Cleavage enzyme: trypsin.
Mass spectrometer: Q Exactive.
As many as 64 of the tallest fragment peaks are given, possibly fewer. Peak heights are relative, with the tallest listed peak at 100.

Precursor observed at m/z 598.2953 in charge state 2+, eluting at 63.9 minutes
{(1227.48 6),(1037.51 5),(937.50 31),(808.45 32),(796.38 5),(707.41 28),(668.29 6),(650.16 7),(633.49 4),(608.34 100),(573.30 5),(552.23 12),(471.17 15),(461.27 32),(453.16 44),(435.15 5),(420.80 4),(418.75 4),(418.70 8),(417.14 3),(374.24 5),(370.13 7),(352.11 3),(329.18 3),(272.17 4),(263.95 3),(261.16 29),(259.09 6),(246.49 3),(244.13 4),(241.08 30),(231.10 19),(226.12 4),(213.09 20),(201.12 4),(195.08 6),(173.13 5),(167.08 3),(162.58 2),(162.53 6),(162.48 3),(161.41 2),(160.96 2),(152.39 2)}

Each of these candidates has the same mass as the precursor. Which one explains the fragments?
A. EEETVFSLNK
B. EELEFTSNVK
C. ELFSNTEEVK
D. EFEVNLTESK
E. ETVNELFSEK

A, i.e. EEETVFSLNK. b and y ions with a match: 8 for A, 2 for B, 0 for C, 0 for D and 1 for E.

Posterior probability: 99%
Matched peaks:
y2: 261.16
y3: 374.24
y4: 461.27
y5: 608.34
y6: 707.41
y7: 808.45
y8: 937.50
b2: 259.09
y2-NH3: 244.13
b2-H2O: 241.08
b3-H2O: 370.13
b4-H2O: 471.17
a2: 231.10
int. TV-CO: 173.13
int. TV: 201.12